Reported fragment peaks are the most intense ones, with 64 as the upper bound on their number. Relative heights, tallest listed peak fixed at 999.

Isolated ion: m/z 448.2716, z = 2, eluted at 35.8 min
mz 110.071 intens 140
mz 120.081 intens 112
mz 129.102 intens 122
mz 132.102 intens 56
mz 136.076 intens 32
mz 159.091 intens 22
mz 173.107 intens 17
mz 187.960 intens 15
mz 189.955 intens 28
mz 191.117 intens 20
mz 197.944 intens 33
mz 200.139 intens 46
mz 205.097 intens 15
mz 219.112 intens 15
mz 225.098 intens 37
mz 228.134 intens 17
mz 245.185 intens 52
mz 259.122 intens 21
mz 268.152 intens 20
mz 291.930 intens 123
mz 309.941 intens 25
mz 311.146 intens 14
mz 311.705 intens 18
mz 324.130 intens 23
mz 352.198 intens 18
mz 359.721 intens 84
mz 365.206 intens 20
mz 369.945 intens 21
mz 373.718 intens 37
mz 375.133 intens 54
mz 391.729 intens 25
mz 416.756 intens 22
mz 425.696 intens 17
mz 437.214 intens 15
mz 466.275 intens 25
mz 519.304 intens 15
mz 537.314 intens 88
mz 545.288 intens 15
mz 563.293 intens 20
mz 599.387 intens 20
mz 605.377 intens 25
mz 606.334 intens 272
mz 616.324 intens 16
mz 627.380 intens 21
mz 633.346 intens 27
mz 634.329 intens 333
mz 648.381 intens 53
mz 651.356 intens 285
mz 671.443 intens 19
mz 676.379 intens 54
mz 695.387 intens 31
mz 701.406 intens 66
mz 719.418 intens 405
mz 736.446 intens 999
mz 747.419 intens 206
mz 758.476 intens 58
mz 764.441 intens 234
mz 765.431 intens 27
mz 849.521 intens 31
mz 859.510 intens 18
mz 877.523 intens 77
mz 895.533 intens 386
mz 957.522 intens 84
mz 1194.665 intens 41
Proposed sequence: HSKLANIL - 99%
Modifications: none; Molecular formula: C40H70N12O11; Calculated monoisotopic mass: 894.5287 Da; Bonds covered: 6 of 7; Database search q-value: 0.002; Organism: Homo sapiens; Observed mass: 894.529 Da; Residues whose order the peaks leave open: K3-L4
Peak identities:
mz 110.071 intens 140 imm H
mz 120.081 intens 112 unknown
mz 129.102 intens 122 unknown
mz 132.102 intens 56 y1
mz 136.076 intens 32 unknown
mz 159.091 intens 22 unknown
mz 173.107 intens 17 unknown
mz 187.960 intens 15 unknown
mz 189.955 intens 28 unknown
mz 191.117 intens 20 unknown
mz 197.944 intens 33 unknown
mz 200.139 intens 46 unknown
mz 205.097 intens 15 unknown
mz 219.112 intens 15 unknown
mz 225.098 intens 37 b2
mz 228.134 intens 17 unknown
mz 245.185 intens 52 y2
mz 259.122 intens 21 unknown
mz 268.152 intens 20 unknown
mz 291.930 intens 123 unknown
mz 309.941 intens 25 unknown
mz 311.146 intens 14 unknown
mz 311.705 intens 18 unknown
mz 324.130 intens 23 unknown
mz 352.198 intens 18 unknown
mz 359.721 intens 84 unknown
mz 365.206 intens 20 unknown
mz 369.945 intens 21 unknown
mz 373.718 intens 37 b7-18^2
mz 375.133 intens 54 unknown
mz 391.729 intens 25 unknown
mz 416.756 intens 22 unknown
mz 425.696 intens 17 unknown
mz 437.214 intens 15 unknown
mz 466.275 intens 25 b4
mz 519.304 intens 15 b5-18
mz 537.314 intens 88 b5
mz 545.288 intens 15 unknown
mz 563.293 intens 20 unknown
mz 599.387 intens 20 unknown
mz 605.377 intens 25 unknown
mz 606.334 intens 272 unknown
mz 616.324 intens 16 unknown
mz 627.380 intens 21 unknown
mz 633.346 intens 27 b6-18
mz 634.329 intens 333 b6-17
mz 648.381 intens 53 unknown
mz 651.356 intens 285 b6
mz 671.443 intens 19 y6
mz 676.379 intens 54 unknown
mz 695.387 intens 31 unknown
mz 701.406 intens 66 unknown
mz 719.418 intens 405 unknown
mz 736.446 intens 999 a7
mz 747.419 intens 206 b7-17
mz 758.476 intens 58 y7
mz 764.441 intens 234 b7
mz 765.431 intens 27 unknown
mz 849.521 intens 31 unknown
mz 859.510 intens 18 unknown
mz 877.523 intens 77 unknown
mz 895.533 intens 386 precursor
mz 957.522 intens 84 unknown
mz 1194.665 intens 41 unknown

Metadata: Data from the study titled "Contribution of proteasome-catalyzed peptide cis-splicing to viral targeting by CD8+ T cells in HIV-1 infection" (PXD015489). Organism(s): Homo sapiens. Sample conditions: strain: C8166; material: T cell line cells; treatment: uninfected; extract: HLA class I-bound peptides (W6/32 immunoprecipitation). Enzyme: none (no digestion step). The mass spectrometer used for acquisition was Orbitrap Fusion Lumos.